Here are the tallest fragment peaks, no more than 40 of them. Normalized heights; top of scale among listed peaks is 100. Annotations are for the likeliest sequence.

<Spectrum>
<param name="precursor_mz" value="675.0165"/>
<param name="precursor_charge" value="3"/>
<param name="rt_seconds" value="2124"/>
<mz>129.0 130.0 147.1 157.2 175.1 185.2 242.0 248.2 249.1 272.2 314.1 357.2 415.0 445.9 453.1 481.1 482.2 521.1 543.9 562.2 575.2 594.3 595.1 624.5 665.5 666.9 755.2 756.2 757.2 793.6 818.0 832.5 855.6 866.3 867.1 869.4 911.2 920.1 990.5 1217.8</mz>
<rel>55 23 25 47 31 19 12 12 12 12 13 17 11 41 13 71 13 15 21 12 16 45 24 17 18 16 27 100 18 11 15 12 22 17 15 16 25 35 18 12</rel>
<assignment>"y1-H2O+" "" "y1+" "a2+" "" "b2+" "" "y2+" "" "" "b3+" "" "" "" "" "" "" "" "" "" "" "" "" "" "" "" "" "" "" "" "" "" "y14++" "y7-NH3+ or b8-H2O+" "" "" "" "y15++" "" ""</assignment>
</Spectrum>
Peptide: AIELSLQEQKQQSYETK 90%
Mods: none
Calculated monoisotopic mass: 2022.0269 Da
Bond coverage: 4 of 16

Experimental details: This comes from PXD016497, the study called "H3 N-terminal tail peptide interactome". The sample comes from Xenopus laevis. Experimental condition: material: egg extract; extract: biotinylated H3.3 N-terminal tail peptide pull-down, streptavidin beads. Cleavage enzyme: trypsin. Setup: Orbitrap Fusion, HCD. The fragment scans are low resolution (about ±0.5 m/z).